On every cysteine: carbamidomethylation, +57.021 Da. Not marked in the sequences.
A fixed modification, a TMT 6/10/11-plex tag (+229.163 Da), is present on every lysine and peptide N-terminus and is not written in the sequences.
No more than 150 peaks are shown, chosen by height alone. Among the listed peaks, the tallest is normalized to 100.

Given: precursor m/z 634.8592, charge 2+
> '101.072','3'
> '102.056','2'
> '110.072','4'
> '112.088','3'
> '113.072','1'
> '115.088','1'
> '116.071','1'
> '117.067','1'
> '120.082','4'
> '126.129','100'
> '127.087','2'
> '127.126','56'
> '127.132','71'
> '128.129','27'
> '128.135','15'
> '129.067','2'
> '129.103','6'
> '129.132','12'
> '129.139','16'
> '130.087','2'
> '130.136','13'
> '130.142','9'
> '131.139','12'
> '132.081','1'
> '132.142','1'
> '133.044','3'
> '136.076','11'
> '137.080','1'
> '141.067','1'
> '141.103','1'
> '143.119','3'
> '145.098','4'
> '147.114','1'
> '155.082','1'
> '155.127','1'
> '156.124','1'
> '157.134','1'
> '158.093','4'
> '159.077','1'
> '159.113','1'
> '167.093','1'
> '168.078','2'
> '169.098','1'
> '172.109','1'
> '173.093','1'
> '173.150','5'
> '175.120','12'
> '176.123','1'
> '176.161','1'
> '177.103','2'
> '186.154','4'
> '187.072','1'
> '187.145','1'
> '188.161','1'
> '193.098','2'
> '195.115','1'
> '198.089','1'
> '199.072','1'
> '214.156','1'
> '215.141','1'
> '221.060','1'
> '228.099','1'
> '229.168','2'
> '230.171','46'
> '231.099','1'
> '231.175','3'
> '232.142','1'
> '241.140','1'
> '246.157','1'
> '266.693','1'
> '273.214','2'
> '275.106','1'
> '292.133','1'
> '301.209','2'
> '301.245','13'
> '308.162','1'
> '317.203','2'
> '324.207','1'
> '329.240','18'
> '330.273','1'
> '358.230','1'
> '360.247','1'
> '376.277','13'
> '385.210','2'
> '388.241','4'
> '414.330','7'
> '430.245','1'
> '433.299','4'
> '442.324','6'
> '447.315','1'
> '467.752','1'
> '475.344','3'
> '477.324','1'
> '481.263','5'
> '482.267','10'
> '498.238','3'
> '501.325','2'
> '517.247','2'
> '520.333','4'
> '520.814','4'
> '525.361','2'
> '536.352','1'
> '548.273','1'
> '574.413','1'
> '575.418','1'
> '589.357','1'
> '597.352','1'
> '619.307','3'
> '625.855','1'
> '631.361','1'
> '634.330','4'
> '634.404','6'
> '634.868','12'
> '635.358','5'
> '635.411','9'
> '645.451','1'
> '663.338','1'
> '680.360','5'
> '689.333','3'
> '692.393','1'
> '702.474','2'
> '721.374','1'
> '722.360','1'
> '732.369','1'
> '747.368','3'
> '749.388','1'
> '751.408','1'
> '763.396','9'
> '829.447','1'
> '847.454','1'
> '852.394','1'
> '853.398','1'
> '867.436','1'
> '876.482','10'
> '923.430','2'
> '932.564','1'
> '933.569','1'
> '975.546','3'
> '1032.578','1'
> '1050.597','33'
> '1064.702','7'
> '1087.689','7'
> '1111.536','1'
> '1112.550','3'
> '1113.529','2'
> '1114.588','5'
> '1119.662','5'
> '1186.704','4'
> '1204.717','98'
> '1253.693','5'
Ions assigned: 376.28 [y1 +K] | 433.30 [y2 +G] | 520.33 [y3 +S] | 680.36 [y4 +C] | 329.24 [b1 +V] | 442.32 [b2 +I] | 589.36 [b3 +M(ox)] | 749.39 [b4 +C] | 663.34 [y4-17] | 763.40 [y5-64] | 876.48 [y6-64] | 525.36 [b3-64] | 829.45 [b6-64] | 301.25 [a1] | 414.33 [a2] | 625.86 [p-18^2] | 133.04 [imm(C(cam))] | 230.17 [tag ion] | 126.13 [reporter ion] | 127.13 [reporter ion] | 127.13 [reporter ion] | 128.13 [reporter ion] | 128.14 [reporter ion] | 129.13 [reporter ion] | 129.14 [reporter ion] | 130.14 [reporter ion] | 130.14 [reporter ion] | 131.14 [reporter ion] | 132.14 [reporter ion+i] | 231.18 [tag ion+i]
What it could be: {"VIM(ox)CSGK": "almost certain"}
Modifications: oxidation on M3; Precursor mass error: +0.3 ppm; Explained intensity: 54%; Protein match: 2-oxoglutarate dehydrogenase E1 component (odhA, Q59106); Organism: Cupriavidus necator

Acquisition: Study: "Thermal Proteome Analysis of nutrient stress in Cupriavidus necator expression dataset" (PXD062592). The sample analysed here came from Cupriavidus necator H16. Sample details: strain: H16; material: cells. Digestion of the proteins employed trypsin. Spectra were acquired on Q Exactive. Where isotope peaks gave a fragment's charge, it was converted to its singly charged m/z.